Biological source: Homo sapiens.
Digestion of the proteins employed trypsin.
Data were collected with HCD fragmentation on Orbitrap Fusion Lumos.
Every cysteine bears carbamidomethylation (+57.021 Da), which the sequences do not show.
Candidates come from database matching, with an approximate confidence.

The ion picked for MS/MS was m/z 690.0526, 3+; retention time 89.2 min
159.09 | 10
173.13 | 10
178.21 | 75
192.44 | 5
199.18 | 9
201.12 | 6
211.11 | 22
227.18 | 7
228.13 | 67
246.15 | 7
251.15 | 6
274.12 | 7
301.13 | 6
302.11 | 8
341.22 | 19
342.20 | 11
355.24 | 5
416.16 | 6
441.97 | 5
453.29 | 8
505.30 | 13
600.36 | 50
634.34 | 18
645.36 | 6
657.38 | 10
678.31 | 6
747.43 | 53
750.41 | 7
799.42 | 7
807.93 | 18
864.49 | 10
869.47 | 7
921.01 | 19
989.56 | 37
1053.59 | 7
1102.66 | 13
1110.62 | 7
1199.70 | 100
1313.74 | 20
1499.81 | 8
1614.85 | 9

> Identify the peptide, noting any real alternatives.
VQLIDWNPLK(gg)LESTGLK [99%]

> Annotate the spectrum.
| m/z | ion |
|---|---|
| 159.09 | immonium W |
| 199.18 | internal LI-CO |
| 201.12 | y4-NH3++ |
| 211.11 | b2-NH3 |
| 227.18 | internal LI |
| 228.13 | b2 |
| 274.12 | internal DW-CO |
| 301.13 | internal WN |
| 302.11 | internal DW |
| 341.22 | b3 |
| 342.20 | internal LID |
| 416.16 | internal DWN |
| 505.30 | y5 |
| 600.36 | y10++ |
| 634.34 | y6 |
| 657.38 | y11++ |
| 747.43 | y7 |
| 750.41 | y12++ |
| 799.42 | y13-NH3++ |
| 807.93 | y13++ |
| 921.01 | y15++ |
| 989.56 | y8 |
| 1199.70 | y10 |
| 1313.74 | y11 |
| 1499.81 | y12 |
| 1614.85 | y13 |